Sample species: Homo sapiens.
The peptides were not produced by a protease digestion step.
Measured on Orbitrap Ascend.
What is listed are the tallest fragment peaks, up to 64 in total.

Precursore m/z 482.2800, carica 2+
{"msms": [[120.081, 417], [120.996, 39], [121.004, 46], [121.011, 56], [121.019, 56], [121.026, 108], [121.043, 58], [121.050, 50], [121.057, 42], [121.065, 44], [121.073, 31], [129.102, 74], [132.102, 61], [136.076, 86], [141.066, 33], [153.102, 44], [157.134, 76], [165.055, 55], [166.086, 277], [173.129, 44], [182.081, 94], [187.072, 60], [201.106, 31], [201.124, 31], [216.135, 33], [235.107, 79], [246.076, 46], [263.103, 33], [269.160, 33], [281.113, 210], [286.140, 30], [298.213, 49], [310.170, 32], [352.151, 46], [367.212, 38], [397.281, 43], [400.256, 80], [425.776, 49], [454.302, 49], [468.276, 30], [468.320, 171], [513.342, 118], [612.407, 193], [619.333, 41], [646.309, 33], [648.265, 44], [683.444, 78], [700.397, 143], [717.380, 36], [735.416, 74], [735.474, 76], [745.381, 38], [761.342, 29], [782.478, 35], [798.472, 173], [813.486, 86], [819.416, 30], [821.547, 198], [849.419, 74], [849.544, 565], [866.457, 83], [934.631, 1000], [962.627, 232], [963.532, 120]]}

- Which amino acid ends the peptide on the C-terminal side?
  Phenylalanine, symbol F.

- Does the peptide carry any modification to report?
  None to report.

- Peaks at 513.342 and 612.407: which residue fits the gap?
  Here the gap is 99.065, a match for valine (V) with its residue mass of 99.068.

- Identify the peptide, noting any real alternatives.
  SKALLVADF
ID confidence: 0.99

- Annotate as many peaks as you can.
  120.08: imm F | 166.09: y1 | 281.11: y2 | 612.41: b6 | 798.47: b8 | 513.34: b5 | 400.26: b4 | 683.44: b7 | 298.21: int ALL | 352.15: y3 | 397.28: int ALLV | 263.10: y2-H2O | 216.14: b2 | 269.16: b3-H2O | 286.14: int VAD

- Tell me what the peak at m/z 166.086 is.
  m/z 166.086 is due to y1, that is, the last residue (F), charge 1+.